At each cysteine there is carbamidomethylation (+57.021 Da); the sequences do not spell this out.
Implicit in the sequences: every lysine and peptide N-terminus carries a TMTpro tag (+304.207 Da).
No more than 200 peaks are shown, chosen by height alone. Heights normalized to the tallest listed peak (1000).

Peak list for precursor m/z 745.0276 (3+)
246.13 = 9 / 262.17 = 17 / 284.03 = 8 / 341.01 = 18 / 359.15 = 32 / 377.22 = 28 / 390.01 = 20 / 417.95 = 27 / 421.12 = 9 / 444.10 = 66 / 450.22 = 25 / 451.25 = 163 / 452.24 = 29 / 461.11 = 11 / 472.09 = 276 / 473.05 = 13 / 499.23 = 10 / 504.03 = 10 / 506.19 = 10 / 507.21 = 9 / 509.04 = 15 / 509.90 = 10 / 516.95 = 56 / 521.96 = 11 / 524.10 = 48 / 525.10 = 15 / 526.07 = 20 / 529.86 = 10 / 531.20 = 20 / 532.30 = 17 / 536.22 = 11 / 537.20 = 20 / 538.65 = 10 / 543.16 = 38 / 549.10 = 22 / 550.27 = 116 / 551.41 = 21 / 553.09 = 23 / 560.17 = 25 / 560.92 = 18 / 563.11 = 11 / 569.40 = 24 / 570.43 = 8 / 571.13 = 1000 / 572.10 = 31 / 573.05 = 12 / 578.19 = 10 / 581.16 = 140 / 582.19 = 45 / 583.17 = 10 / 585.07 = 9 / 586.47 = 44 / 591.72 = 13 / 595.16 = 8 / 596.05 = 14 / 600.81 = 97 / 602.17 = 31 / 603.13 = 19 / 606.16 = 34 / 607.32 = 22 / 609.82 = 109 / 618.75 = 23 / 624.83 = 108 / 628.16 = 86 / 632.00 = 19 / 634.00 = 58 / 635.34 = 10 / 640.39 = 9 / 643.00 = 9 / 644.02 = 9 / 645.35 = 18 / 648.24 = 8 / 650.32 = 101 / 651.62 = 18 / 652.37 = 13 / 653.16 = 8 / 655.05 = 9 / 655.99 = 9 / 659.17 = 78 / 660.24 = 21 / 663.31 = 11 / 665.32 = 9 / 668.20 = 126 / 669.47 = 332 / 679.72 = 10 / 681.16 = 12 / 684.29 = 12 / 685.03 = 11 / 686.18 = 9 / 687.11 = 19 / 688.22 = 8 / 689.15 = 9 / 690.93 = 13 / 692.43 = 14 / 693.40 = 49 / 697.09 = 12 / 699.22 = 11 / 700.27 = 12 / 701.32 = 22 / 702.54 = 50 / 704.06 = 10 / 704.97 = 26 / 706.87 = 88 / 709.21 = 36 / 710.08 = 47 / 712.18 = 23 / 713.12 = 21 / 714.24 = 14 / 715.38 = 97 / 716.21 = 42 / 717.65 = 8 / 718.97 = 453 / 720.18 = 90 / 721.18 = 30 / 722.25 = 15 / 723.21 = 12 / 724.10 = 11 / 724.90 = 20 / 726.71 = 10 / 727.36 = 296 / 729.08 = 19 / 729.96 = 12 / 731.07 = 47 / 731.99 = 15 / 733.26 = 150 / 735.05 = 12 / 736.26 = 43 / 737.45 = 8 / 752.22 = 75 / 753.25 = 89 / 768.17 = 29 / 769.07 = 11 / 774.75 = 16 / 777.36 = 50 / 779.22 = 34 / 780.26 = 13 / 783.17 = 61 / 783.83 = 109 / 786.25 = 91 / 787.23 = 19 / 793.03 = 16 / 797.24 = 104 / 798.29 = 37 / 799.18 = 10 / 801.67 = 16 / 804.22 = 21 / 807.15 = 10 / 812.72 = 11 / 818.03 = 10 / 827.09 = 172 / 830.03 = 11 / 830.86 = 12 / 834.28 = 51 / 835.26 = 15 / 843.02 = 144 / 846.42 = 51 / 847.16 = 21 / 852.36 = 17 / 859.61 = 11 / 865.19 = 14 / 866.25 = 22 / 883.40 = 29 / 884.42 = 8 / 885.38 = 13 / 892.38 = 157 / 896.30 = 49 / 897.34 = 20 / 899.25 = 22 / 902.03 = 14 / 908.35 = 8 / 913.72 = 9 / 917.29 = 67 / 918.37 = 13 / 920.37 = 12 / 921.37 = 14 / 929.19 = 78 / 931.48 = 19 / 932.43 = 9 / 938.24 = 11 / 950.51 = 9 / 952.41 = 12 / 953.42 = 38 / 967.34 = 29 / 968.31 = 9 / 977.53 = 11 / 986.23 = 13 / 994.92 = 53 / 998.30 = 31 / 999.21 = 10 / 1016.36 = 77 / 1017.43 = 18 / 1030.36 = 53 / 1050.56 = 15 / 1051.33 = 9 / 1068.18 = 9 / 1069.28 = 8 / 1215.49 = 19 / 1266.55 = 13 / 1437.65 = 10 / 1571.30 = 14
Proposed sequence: MAVDISESEAVESGFDSR (strong)
Modifications: only the fixed ones
Elemental formula: C87[13C]7H150N22[15N]2O36S
Monoisotopic mass: 2232.0541 Da
Matched intensity: 25%
Cleavages seen: 10 of 17
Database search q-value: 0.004
From protein: Titin (TTN, Q8WZ42)
Residues: 1279-1296
Residues whose order the peaks leave open: A2-V3, D4-I5, S6-E9, D16-R18
Peak labels:
359.15  y3-18
377.22  y3
524.10  y4
525.10  y4 M+1
581.16  y5
582.19  y5 M+1
606.16  b3
624.83  b9-18^2+
650.32  y6-18
668.20  y6
669.47  b10^2+
718.97  b11^2+
779.22  y7-18
780.26  y7-18 M+1
783.83  b12^2+
797.24  y7
798.29  y7 M+1
827.09  b13^2+
834.28  b5
835.26  b5 M+1
896.30  y8
897.34  y8 M+1
899.25  y17^2+
967.34  y9
968.31  y9 M+1

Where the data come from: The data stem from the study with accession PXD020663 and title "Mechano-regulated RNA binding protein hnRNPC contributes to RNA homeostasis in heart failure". The sample analysed here came from Homo sapiens. Digest: trypsin. Run on Orbitrap Fusion Lumos, fragmented with CID. Expect fragment mass errors of up to 0.5 m/z.